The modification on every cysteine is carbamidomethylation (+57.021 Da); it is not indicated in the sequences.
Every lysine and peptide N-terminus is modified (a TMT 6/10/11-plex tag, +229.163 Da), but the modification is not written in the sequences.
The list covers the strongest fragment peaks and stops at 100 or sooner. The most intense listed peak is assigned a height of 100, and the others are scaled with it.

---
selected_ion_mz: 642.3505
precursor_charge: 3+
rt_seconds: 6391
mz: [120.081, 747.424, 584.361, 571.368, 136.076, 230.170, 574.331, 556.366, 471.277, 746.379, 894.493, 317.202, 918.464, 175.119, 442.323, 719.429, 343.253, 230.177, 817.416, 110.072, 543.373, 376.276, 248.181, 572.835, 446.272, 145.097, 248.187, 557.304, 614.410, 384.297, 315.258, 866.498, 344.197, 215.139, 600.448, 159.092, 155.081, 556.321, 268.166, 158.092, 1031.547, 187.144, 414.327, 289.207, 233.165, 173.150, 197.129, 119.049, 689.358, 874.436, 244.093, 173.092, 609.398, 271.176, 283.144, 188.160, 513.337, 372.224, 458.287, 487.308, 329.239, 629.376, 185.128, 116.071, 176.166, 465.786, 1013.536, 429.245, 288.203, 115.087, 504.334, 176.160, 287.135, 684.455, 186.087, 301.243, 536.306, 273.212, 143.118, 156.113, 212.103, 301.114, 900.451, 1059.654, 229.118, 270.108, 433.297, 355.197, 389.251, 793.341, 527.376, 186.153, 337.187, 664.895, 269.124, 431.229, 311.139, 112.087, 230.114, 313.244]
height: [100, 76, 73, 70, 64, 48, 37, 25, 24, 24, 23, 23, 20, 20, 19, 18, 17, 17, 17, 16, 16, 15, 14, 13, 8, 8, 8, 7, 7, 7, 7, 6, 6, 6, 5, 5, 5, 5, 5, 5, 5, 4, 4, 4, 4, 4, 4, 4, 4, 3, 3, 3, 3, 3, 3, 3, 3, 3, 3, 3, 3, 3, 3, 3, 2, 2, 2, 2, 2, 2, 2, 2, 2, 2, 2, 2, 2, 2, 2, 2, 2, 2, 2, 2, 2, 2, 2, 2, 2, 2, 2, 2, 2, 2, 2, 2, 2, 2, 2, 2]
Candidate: SPGLYFLTAGDQGTLR
Probability: 0.99
PTMs: only the fixed ones
Chemical formula: C84[13C]4H138N21[15N]O26
Explained intensity: 68%
Cleavages seen: 14 of 15
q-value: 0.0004
Protein match: Transducin beta-like protein 3 (TBL3, Q12788)
Precursor neutral mass: 1924.030 Da
Order not shown by the fragments: P2-G3
Fragment assignments: 112.09 imm R-NH3, 120.08 imm F, 136.08 imm Y, 145.10 TA-CO internal, 155.08 PG internal, 158.09 y1-NH3, 173.09 TA internal, 175.12 y1, 186.09 QG internal, 187.14 LT-CO internal, 197.13 LT-H2O internal, 212.10 TAG-H2O internal, 215.14 LT internal, 230.11 TAG internal, 230.17 whole tag, 244.09 DQ internal, 268.17 PGL internal, 269.12 QGT-H2O internal, 271.18 y2-NH3, 283.14 YF-CO internal, 287.14 QGT internal, 288.20 y2, 289.21 a1, 301.11 GDQ internal, 311.14 YF internal, 317.20 b1, 372.22 y3-NH3, 389.25 y3, 429.25 y4-NH3, 431.23 PGLY internal, 446.27 y4, 471.28 b3, 556.32 y5-H2O, 556.37 a4, 557.30 y5-NH3, 574.33 y5, 584.36 b4, 689.36 y6, 719.43 a5, 746.38 y7, 747.42 b5, 817.42 y8, 866.50 a6, 894.49 b6, 900.45 y9-H2O, 918.46 y9, 1013.54 y10-H2O, 1031.55 y10

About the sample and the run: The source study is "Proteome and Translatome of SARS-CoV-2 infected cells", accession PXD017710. This sample is of Homo sapiens origin. Conditions of this sample: run type: fraction series; material: cells; fraction: 6. The proteins had been digested by trypsin. Data were collected with HCD fragmentation on Q Exactive HF.